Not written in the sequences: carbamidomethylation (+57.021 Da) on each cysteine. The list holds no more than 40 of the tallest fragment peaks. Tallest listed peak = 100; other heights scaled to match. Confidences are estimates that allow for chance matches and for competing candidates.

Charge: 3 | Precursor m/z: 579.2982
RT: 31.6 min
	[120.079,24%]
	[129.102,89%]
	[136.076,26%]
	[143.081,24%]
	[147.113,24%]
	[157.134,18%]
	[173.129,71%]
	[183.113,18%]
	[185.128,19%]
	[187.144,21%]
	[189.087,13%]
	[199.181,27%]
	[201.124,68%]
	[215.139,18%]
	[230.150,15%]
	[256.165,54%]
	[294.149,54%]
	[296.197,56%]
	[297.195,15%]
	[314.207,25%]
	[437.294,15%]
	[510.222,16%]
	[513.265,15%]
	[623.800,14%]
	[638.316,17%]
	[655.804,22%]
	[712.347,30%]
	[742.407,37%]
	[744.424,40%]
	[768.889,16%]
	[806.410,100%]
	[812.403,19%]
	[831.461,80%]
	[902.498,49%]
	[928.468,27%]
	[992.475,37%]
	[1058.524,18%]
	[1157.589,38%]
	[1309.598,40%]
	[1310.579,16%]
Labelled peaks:
129.102 → y1-H2O
147.113 → y1
173.129 → a2
183.113 → b2-H2O
187.144 → LT-CO internal
189.087 → TS internal
201.124 → b2
215.139 → LT internal
230.150 → y2-CH4SO
294.149 → y2
296.197 → b3-H2O
297.195 → PAK internal
314.207 → b3
510.222 → y4
513.265 → PAKTD internal
638.316 → y5
742.407 → y7-CH4SO
744.424 → b7
806.410 → y7
928.468 → y9-CH4SO
992.475 → y9
1309.598 → y12
Plausible peptides:
* ISLLTSEGEPAKTDM[Oxidation]K: near certain, 99%
Modifications: oxidation on M15 | Calculated mass: 1734.8710 Da | Share of listed intensity explained: 62% | Cleavages seen: 9 of 15 | From protein: Mannose-1-phosphate guanyltransferase (SMACR_08304, A0A8S8ZQ17) | Protein positions: 442-457 | Taxon: Sordaria macrospora | Order not shown by the fragments: I1-S2, T5-E7, G8-E9, P10-A11, T13-D14

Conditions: The sample analysed here came from Sordaria macrospora. Sample details: strain: R19027 (wild type); genotype: wild type; genome: PRJNA391581; material: mycelium; time: 7 days; medium: BMM liquid medium; method: trypsin digestion, pH 8. Digested with trypsin.